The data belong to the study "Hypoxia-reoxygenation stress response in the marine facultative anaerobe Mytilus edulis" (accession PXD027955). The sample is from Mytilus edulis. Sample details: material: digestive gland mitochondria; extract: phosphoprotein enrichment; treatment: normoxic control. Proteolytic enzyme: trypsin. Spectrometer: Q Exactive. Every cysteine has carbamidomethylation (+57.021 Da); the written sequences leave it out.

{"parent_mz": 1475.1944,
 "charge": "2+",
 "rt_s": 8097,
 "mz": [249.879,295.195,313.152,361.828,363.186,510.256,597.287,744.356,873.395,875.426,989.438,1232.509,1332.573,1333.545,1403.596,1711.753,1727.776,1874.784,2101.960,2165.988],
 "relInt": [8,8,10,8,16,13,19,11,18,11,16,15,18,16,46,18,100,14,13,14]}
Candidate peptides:
1. GVSSLLNLYQM(+15.99)PNIATNEDEFSFSEK, strong, 90%
Modified residues: oxidation on M11
Monoisotopic mass: 2948.3750 Da
Precursor error: -0.2 ppm
Bonds covered: 7 of 25
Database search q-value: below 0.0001
Neutral mass: 2948.374 Da
Interpreted peaks: [(313.152, "b4-H2O"), (363.186, "y3"), (510.256, "y4"), (597.287, "y5"), (744.356, "y6"), (873.395, "y7"), (1403.596, "y12"), (1727.776, "y15")]